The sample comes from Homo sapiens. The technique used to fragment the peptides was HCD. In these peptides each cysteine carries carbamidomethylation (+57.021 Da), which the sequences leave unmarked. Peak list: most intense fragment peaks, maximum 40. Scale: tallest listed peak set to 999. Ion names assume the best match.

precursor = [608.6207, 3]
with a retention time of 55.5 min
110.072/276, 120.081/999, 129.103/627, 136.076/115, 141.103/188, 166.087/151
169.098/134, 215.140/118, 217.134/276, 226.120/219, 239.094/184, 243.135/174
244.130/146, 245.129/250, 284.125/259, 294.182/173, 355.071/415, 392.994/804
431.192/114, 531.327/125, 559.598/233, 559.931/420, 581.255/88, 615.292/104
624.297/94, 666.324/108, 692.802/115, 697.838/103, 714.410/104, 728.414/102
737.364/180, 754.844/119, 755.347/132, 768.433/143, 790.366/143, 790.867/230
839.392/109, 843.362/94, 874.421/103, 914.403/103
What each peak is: imm(F) at 120.081 | y15+++ iso1 at 559.931 | a2+ at 217.134 | imm(H) at 110.072 | int(PAD) at 284.125 | b2+ at 245.129 | y15+++ at 559.598 | y14++ iso1 at 790.867 | y6+ at 737.364 | y2+ at 294.182 | y1+ at 166.087 | y14++ at 790.366 | y13++ iso1 at 755.347 | y13++ at 754.844 | b4+ at 431.192 | y5+ at 666.324 | b12++ at 615.292 | y7+ at 874.421
Peptide call: FPADFTAEAHAAWDKF (almost certain, 99%)
Elemental formula: C87H114N20O24
Calculated monoisotopic mass: 1822.8315 Da
Matched intensity: 50%
Bond coverage: 10 of 15
Protein's organism: Homo sapiens
Order not shown by the fragments: F5-A9, W13-D14